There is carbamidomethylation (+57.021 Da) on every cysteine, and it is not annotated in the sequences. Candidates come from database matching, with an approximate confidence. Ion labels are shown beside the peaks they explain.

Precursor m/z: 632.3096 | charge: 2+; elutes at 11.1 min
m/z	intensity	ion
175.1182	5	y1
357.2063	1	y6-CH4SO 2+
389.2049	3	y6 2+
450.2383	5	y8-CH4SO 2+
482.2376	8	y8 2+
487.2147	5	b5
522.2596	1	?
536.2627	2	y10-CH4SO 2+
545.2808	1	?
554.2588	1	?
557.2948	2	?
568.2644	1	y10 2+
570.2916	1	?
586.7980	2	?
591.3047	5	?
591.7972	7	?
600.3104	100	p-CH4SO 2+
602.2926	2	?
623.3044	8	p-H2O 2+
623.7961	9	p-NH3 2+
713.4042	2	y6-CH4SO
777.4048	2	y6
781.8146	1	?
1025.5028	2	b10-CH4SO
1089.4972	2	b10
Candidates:
#1 KGDADM[Oxidation]EAVRR | fairly high
Formula: C49H86N18O19S | Calculated mass: 1262.6037 Da | Mass error: +0.7 ppm | Matched intensity: 86% | Protein's organism: Pisum sativum

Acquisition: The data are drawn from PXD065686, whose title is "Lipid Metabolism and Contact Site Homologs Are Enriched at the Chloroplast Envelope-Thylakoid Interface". Species of origin: Lathyrus oleraceus. Sample details: material: chloroplast membrane fraction; extract: sucrose gradient membrane fraction, in-gel tryptic digest. Protease: trypsin. The instrument used was Orbitrap Eclipse.